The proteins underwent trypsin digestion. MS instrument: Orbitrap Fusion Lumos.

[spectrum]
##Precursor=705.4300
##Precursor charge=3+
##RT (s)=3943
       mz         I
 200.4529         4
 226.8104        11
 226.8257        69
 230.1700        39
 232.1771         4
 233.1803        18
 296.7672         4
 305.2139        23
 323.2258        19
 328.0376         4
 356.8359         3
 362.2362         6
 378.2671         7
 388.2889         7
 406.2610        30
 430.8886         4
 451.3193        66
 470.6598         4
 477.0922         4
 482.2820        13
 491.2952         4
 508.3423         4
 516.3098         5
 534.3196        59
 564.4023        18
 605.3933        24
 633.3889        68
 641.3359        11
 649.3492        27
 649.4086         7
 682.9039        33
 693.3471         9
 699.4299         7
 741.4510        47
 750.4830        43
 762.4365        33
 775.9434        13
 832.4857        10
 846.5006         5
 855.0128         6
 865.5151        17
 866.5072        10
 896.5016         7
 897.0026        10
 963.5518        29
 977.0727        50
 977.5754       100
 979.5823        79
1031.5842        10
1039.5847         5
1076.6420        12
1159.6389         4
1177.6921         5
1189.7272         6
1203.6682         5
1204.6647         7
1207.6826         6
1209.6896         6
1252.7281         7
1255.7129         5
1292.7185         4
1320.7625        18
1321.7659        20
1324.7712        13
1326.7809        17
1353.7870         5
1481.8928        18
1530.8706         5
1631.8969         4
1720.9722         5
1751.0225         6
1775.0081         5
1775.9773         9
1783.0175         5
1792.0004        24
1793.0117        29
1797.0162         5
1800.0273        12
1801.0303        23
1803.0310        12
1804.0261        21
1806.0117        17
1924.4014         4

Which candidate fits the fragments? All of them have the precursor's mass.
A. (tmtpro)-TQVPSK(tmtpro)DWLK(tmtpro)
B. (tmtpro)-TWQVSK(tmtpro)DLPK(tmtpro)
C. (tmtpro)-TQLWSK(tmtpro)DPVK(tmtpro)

Answer: A ((tmtpro)-TQVPSK(tmtpro)DWLK(tmtpro)). For the b and y ions, the match counts are 14 for A, 4 for B and 5 for C.

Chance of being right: 0.99
Fragment ions:
y1+ 451.3193
y2+ 564.4023
y3+ 750.4830
y4+ 865.5151
y5++ 649.4086
y7+ 1481.8928
y7++ 741.4510
y9++ 855.0128
b1+ 406.2610
b2+ 534.3196
b3+ 633.3889
b7++ 682.9039
b8++ 775.9434
b9++ 832.4857
y9-NH3++ 846.5006
b2-H2O+ 516.3098
a1+ 378.2671
a3+ 605.3933
prec-H2O+++ 699.4299
internal PSK(tmtpro)DWL 1031.5842
tag ion 305.2139